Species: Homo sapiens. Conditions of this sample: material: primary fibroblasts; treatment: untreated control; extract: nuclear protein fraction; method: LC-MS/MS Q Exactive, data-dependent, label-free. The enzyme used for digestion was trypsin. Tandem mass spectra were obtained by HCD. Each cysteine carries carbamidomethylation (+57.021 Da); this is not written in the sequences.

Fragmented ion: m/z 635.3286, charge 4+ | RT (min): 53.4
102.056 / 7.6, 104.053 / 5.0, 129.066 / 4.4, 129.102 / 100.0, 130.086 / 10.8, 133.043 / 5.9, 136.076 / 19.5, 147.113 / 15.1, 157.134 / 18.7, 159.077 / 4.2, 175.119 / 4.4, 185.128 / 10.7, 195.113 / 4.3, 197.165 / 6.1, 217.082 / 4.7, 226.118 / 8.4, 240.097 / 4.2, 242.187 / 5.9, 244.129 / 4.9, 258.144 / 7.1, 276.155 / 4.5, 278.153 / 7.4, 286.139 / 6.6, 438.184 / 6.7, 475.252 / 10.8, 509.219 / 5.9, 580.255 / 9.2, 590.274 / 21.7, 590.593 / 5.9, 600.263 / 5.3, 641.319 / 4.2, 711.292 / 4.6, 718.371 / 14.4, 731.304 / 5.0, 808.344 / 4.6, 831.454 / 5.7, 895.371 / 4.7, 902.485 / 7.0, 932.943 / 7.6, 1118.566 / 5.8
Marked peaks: 129.102 y1-H2O+; 590.274 y5+; 136.076 imm. Y; 147.113 y1+; 718.371 y6+; 130.086 y1-NH3+; 475.252 y4+; 102.056 imm. E; 932.943 y16-NH3++; 258.144 b7+++; 902.485 y8+; 242.187 b2+; 1118.566 y10+; 831.454 y7+; 276.155 y2+; 641.319 y11++
Likeliest peptide: KLKGTEDELDKYSEALKDAQEK
Probability correct: 99%
Modifications: none | Monoisotopic mass: 2537.2861 Da | Matched intensity: 62% | Order not fixed by the main ion series: K1-L2, K3-D7, E8-K11, S13-E14, A19-Q20